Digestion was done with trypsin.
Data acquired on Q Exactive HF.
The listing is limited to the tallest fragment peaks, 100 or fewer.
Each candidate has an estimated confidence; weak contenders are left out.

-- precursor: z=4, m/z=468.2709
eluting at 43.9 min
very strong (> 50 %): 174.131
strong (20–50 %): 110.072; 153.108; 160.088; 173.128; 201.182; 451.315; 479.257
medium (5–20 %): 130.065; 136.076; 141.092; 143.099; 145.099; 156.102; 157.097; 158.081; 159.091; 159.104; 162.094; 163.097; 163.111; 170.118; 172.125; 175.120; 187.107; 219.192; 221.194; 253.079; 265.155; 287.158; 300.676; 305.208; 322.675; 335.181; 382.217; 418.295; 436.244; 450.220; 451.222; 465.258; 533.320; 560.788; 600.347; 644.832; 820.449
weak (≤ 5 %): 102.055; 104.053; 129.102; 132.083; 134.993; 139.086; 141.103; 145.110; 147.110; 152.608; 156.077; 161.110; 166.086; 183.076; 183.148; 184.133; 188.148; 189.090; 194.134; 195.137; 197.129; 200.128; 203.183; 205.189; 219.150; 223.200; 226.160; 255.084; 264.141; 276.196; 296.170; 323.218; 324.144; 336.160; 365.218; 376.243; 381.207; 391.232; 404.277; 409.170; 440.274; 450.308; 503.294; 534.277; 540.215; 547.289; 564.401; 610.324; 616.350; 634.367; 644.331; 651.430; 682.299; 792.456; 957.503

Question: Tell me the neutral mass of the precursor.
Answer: M = (m/z − 1.00728) × 4 = 1869.054 Da.

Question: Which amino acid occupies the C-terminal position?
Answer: That is lysine (K).

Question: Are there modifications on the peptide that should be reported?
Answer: The answer is yes: an iTRAQ 8-plex tag on the N-terminus and an iTRAQ 8-plex tag on K10.

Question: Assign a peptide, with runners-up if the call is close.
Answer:
* (itraq8)-IDTWHYVSLK(itraq8) [confident]

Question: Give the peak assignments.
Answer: y1+ = 451.315; imm. H = 110.072; b5++ = 479.257; whole tag = 305.208; b6++ = 560.788; b1+ = 418.295; b8-H2O++ = 644.832; imm. Y = 136.076; b4+ = 820.449; imm. W = 159.091; b2+ = 533.320; b7++ = 610.324; b3+ = 634.367; y2+ = 564.401; y1++ = 226.160; DTWH internal = 540.215; a4+ = 792.456; y3+ = 651.430; b3-H2O+ = 616.350; b5+ = 957.503